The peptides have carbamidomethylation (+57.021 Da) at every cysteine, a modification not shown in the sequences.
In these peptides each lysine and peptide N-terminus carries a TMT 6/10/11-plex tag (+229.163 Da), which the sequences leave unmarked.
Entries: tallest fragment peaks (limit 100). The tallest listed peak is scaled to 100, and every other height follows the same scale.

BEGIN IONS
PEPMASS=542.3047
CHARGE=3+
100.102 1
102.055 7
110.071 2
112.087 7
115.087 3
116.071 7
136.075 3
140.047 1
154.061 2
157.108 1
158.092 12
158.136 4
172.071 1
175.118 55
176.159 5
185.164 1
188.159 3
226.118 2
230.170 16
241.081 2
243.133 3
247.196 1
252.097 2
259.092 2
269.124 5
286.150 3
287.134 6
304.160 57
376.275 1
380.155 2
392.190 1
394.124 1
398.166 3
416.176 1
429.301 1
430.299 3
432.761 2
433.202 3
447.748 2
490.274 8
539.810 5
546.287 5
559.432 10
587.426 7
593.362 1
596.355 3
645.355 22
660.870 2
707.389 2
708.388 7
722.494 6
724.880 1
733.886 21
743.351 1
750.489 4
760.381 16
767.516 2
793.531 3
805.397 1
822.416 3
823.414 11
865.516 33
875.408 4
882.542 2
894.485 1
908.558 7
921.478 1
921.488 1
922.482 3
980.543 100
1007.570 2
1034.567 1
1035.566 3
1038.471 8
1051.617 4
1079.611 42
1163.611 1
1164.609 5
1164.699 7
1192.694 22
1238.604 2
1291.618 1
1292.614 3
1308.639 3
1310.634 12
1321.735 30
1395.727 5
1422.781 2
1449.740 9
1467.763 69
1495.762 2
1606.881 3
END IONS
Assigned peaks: Imm-E 102.055; Imm-R-NH3 112.087; Imm-Y 136.075; y(1)-H2O 157.108; y(1)-NH3 158.092; y(1) 175.118; whole tag 230.170; internal EE-H2O 241.081; internal IE 243.133; internal EE 259.092; y(2)-H2O 286.150; y(2)-NH3 287.134; y(2) 304.160; internal YDD 394.124; y(3)-NH3 416.176; y(3) 433.202; y(4) 546.287; a(1) 559.432; b(1) 587.426; y(5) 645.355; a(2) 722.494; y(6)-NH3 743.351; b(2) 750.489; y(6) 760.381; b(3) 865.516; y(7) 875.408; b(4) 980.543; y(8) 1038.471; a(5) 1051.617; b(5) 1079.611; a(6) 1164.699; b(6) 1192.694; b(7) 1321.735
Peptide: KYDDVIEER - very high
Elemental formula: C66[13C]8H119N15[15N]2O23 | Matched intensity: 65% | Backbone bonds with an ion: 8 of 8 | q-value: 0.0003 | From protein: FK506-binding protein 15-like domain-containing protein (NEMVEDRAFT_v1g245849, A7SKD8) | Order taken from the database: none

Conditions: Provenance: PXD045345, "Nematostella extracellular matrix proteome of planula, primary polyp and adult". The sample derives from Nematostella vectensis. Digest: trypsin. The mass spectrometer used for acquisition was Q Exactive.